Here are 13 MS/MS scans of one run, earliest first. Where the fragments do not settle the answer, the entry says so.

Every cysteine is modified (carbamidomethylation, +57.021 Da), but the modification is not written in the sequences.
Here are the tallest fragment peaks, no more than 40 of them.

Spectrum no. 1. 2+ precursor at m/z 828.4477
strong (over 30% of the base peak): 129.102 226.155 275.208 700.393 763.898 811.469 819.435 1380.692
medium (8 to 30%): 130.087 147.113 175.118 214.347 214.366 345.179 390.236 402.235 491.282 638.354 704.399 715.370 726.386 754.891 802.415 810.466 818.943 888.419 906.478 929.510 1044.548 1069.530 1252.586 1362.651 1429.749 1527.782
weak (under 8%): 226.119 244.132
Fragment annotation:
y1 +K 147.113
y2 +K 275.208
y3 +D 390.236
y4 +T 491.282
y5 +F 638.354
y7 +KY 929.510
y8 +D 1044.548
y12 1429.749
y12²⁺ 715.370
y13²⁺ +P 763.898
b2 +KP 226.155
b7 726.386
b12 1380.692
b13²⁺ +K 754.891
y1-H2O 129.102
y1-NH3 130.087
p-H2O²⁺ 818.943
p-NH3²⁺ 819.435
int. TDK 345.179
Leading candidate: KPSANLDKYFTDKK picked at isotope +1 (confidence 0.99)
Elemental formula: C75H119N19O23
Matched intensity: 68%
Protein: Calnexin (DPMN_073449, A0A9D4HD71)
Precursor neutral mass: 1654.881 Da (M+1 peak)
Stretches of unproven order: S3-L6, K8-Y9

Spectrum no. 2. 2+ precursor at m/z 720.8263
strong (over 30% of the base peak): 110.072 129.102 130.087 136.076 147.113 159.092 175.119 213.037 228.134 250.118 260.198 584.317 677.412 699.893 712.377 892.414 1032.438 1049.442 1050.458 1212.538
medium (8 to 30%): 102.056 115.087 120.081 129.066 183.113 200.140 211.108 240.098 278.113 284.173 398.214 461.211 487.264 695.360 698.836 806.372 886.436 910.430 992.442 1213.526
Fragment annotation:
y1 +K 147.113
y2 +H 284.173
y3 +N 398.214
y6 +MNY 806.372
y9 +GGE 1049.442
b2 +IN 228.134
y1-H2O 129.102
y1-NH3 130.087
b2-NH3 211.108
a2 200.140
int. YGG 278.113
imm E 102.056
imm H 110.072
imm Y 136.076
Leading candidate: INYGGEMNYNHK picked at isotope +1 (confidence 0.99)
Elemental formula: C62H90N18O20S
Matched intensity: 45%
Protein: Beta-galactosidase (DPMN_117301, A0A9D4KPL6)
Precursor neutral mass: 1439.638 Da (M+1 peak)
Stretches of unproven order: I1-N2, G4-E6, M7-Y9

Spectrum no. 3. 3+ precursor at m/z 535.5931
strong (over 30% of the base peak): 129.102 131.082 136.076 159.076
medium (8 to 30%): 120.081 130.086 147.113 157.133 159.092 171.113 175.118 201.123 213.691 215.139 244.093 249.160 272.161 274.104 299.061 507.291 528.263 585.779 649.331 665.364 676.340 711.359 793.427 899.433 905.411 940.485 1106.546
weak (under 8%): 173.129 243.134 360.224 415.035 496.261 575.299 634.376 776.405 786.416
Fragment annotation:
y1 +K 147.113
y5 575.299
y6 +T 676.340
y8 +ND 905.411
b2 +LE 243.134
y1-H2O 129.102
y1-NH3 130.086
a2 215.139
imm F 120.081
Leading candidate: LEQ(deam)DIVNDTSGHFK picked at isotope +1 (confidence 0.70); LEQDIVNDTSGHFK picked at isotope +2 (confidence 0.10)
Precursor neutral mass: 1603.757 Da (M+1 peak)

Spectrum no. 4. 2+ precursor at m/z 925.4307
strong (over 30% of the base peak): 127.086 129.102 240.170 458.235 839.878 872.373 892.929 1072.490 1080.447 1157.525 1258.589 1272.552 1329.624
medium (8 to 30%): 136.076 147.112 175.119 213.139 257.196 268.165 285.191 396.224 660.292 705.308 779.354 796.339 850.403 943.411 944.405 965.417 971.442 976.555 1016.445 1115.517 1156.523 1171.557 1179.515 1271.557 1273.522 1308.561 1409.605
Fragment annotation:
y1 +R 175.119
y6 796.339
y7 +F 943.411
y10 +GGV 1156.523
y11 +D 1271.557
b3 +AVP 268.165
a3 240.170
y10+i 1157.525
y11+i 1272.552
Leading candidate: AVPTAHDGGVFSICCTR picked at isotope +2 (confidence 0.85)
Elemental formula: C77H122N24O25S2
Matched intensity: 22%
Protein: Echinoderm microtubule-associated protein-like 2 (DPMN_101980, A0A9D4LKE9)
Precursor neutral mass: 1848.847 Da (M+2 peak)
Stretches of unproven order: A1-P3, T4-H6, G8-V10, S12-T16

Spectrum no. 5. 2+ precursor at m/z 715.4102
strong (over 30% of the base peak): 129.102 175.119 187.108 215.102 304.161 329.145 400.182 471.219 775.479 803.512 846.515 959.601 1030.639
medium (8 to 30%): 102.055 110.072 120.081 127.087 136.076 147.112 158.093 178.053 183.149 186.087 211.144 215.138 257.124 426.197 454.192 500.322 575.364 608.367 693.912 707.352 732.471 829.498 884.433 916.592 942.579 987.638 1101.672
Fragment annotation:
y1 +R 175.119
y4 +K(carb)TK 575.364
y6 +SI 775.479
y7 +A 846.515
y8 +I 959.601
y9 +A 1030.639
y10 +A 1101.672
y11²⁺ +N 608.367
b2 +DV 215.102
b3 +N 329.145
b4 +A 400.182
b5 +A 471.219
y1-NH3 158.093
y8-NH3 942.579
b5-NH3 454.192
a2 187.108
int. NA 186.087
int. NAA 257.124
Leading candidate: DVNAAIASIK(carb)TKR (confidence 0.50); DVNAAIASIKTK(carb)R (confidence 0.35)
Protein: Tubulin alpha chain (DPMN_058801, A0A9D4C2S2)
Precursor neutral mass: 1428.806 Da

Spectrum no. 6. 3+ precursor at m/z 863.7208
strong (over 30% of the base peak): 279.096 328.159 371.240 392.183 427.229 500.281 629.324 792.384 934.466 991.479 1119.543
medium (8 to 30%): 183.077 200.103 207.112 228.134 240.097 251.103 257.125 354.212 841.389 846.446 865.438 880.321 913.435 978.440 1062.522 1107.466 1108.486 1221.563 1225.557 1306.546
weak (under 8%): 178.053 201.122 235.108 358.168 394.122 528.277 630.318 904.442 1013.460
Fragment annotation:
y3 +PVR 371.240
y4 +E 500.281
y5 +E 629.324
y6 +Y 792.384
y8 +AA 934.466
y9 +G 991.479
y10 +A 1062.522
y11 +G 1119.543
b2 +AQ 200.103
b3 +Q 328.159
b4 +V 427.229
b5 +T 528.277
b8 +QQE 913.435
b11 +YDD 1306.546
y3-NH3 354.212
b2-NH3 183.077
int. VT 201.122
int. AY-CO 207.112
int. QV 228.134
int. AY 235.108
int. YD-CO 251.103
int. QQ 257.125
int. YD 279.096
int. YDD 394.122
Leading candidate: AQQVTQQEYDDYGAGAAYEEPVR picked at isotope +1 (confidence 0.98)
Elemental formula: C111H162N30O42
Matched intensity: 80%
Protein: K Homology domain-containing protein (DPMN_083149, A0A9D4BAU4)
Precursor neutral mass: 2588.141 Da (M+1 peak)
Stretches of unproven order: A1-Q2, Q6-E8, Y9-D11, P21-R23

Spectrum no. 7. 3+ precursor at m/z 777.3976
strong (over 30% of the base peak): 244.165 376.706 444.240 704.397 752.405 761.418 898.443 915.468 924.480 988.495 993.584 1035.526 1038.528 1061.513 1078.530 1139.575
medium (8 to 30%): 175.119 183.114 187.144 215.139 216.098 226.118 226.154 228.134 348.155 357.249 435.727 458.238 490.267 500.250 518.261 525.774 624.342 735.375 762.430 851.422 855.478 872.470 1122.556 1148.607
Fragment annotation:
y2 +PK 244.165
y3 +L 357.249
y6 +PSY 704.397
y7 +G 761.418
y8 +Y 924.480
y9 +N 1038.528
y10 +T 1139.575
b5 624.342
b6 +Q 752.405
b6²⁺ 376.706
b7 +Y 915.468
b7²⁺ 458.238
b8 +Y 1078.530
y2-H2O 226.154
b6-NH3 735.375
b7-NH3 898.443
b8-NH3 1061.513
int. TI-CO 187.144
int. TI 215.139
int. TN 216.098
int. PSY 348.155
Leading candidate: K(carb)TITHQYYITNYGPSYLPK (confidence 0.80); (carb)-KTITHQYYITNYGPSYLPK (confidence 0.10)
Protein: Integrin alpha third immunoglobulin-like domain-containing protein (DPMN_191444, A0A9D3Y2B4)
Precursor neutral mass: 2329.171 Da

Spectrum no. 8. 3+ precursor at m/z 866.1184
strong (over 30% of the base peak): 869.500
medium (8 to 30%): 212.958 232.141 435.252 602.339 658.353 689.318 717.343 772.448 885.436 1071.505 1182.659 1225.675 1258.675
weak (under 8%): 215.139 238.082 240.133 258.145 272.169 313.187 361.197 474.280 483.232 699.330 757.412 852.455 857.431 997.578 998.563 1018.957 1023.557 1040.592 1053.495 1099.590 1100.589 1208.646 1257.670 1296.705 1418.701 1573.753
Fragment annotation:
y2 +WR 361.197
y3 +I 474.280
y4 +Q 602.339
y6 +GL 772.448
y7 +P 869.500
y7²⁺ 435.252
y8 +K(carb) 1040.592
y10 +GQ 1225.675
y11 +A 1296.705
b2 +KE 258.145
b7 717.343
b9 +PA 885.436
b10 +W 1071.505
y8-NH3 1023.557
y10-NH3 1208.646
b2-H2O 240.133
b7-H2O 699.330
b10-H2O 1053.495
a9 857.431
int. PAWQ 483.232
Leading candidate: KESAATEPAWQTAGQK(carb)PGLQIWR (confidence 0.90)
Elemental formula: C115H178N34O35
Matched intensity: 62%
Precursor neutral mass: 2595.333 Da
Stretches of unproven order: K1-E2, S3-E7, P8-A9, Q11-T12, G14-Q15, G18-L19, W22-R23

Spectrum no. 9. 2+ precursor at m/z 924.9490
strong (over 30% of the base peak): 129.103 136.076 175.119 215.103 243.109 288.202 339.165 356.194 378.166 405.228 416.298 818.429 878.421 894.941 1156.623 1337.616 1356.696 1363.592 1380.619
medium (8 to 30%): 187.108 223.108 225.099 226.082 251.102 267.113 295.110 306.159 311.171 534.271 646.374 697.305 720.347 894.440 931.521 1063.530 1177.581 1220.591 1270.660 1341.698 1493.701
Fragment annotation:
y1 +R 175.119
y2 +M 306.159
y3 +V 405.228
y4 +E 534.271
y5 +W 720.347
y7 +SA 878.421
y10 +NGK(carb) 1220.591
y11 +C 1380.619
y12 +L 1493.701
b2 +QN 243.109
b3 +L 356.194
y11-NH3 1363.592
b2-H2O 225.099
b2-NH3 226.082
b3-NH3 339.165
Leading candidate: QNLLCNGK(carb)SAWEVMR (confidence 0.80)
Precursor neutral mass: 1847.883 Da

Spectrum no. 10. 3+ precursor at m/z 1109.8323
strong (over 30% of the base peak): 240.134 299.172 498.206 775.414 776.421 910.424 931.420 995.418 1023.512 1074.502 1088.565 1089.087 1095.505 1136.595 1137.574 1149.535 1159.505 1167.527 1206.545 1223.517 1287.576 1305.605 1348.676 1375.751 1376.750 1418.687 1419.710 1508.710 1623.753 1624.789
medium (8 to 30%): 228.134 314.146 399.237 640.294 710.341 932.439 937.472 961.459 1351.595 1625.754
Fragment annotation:
y5 710.341
y7 +AE 910.424
y8 +I 1023.512
y9 +L 1136.595
y11 +PD 1348.676
y12 +C 1508.710
y13 +D 1623.753
y16²⁺ +ANL 961.459
y18²⁺ +PE 1074.502
int. ANL 299.172
int. PEANLD 640.294
Leading candidate: GYPDSENTWEPEANLDCPDLIAEYEKDR picked at isotope +1 (confidence 0.80); GYPDSEN(deam)TWEPEANLDCPDLIAEYEKDR (confidence 0.05)
Protein: Chromo domain-containing protein (DPMN_017849, A0A9D4S5U9)
Precursor neutral mass: 3326.475 Da (M+1 peak)

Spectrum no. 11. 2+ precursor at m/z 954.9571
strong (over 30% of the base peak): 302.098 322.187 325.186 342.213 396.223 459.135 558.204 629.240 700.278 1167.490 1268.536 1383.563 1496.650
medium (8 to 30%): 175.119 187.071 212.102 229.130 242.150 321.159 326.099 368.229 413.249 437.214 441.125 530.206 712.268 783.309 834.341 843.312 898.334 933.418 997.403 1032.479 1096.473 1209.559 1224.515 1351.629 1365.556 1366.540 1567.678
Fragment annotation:
y1 +R 175.119
y2 +F 322.187
y3 +D 437.214
y5 +CD 712.268
y6 +M 843.312
y9 +PNL 1167.490
y10 +T 1268.536
y11 +D 1383.563
y12 +I 1496.650
y13 +A 1567.678
b2 +K(carb)G 229.130
b3 +L 342.213
b4 +A 413.249
y11-H2O 1365.556
y11-NH3 1366.540
b2-NH3 212.102
b3-NH3 325.186
b4-NH3 396.223
int. GLA 242.150
Leading candidate: K(carb)GLAIDTPNLMCDDFR (confidence 0.85)
Elemental formula: C80H129N23O27S2
Matched intensity: 55%
Protein: Asl1-like glycosyl hydrolase catalytic domain-containing protein (DPMN_048443, A0A9D4DA12)
Precursor neutral mass: 1907.900 Da
Stretches of unproven order: K1-G2, P8-L10, C12-D13

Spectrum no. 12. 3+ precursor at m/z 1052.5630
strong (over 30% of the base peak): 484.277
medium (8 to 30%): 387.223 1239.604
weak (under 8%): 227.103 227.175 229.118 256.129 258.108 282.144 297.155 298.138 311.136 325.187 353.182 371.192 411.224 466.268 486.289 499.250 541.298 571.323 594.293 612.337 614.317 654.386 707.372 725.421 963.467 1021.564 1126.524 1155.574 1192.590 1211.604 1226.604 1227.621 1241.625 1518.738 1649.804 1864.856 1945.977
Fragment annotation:
y4 387.223
y5 +P 484.277
b2 +II 227.175
b6 654.386
b7 +A 725.421
b11 1021.564
y5-H2O 466.268
y24-H2O²⁺ 1241.625
int. PE 227.103
int. VE 229.118
int. PSA 256.129
int. EQ 258.108
int. PPS 282.144
int. APAG 297.155
int. APE 298.138
int. PPSA 353.182
int. PSSV 371.192
int. PEAL 411.224
int. PSSVDK 614.317
Leading candidate: IIVEQAAPAGAPEALPSSVDKWYYIPPSAL picked at isotope +2 (confidence 0.60)
Precursor neutral mass: 3154.667 Da (M+2 peak)

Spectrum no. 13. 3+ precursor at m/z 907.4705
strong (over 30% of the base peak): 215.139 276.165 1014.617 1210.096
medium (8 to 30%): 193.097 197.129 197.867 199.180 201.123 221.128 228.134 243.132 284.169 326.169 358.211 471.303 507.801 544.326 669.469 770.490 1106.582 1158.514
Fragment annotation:
y2 +HK 284.169
y4 +LF 544.326
y6 +LI 770.490
y8 +PF 1014.617
y8²⁺ 507.801
b2 +EI 243.132
y19-NH3²⁺ 1106.582
b3-H2O 326.169
b10-H2O 1158.514
a2 215.139
int. LPF 358.211
Leading candidate: EITFENAEELTEEGLPFLILFHK picked at isotope +1 (confidence 0.60)
Precursor neutral mass: 2719.390 Da (M+1 peak)

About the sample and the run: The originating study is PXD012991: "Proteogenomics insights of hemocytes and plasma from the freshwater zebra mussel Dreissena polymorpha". Species of origin: Dreissena polymorpha. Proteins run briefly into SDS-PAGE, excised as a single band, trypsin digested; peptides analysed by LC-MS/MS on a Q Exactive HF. The sample was digested using trypsin.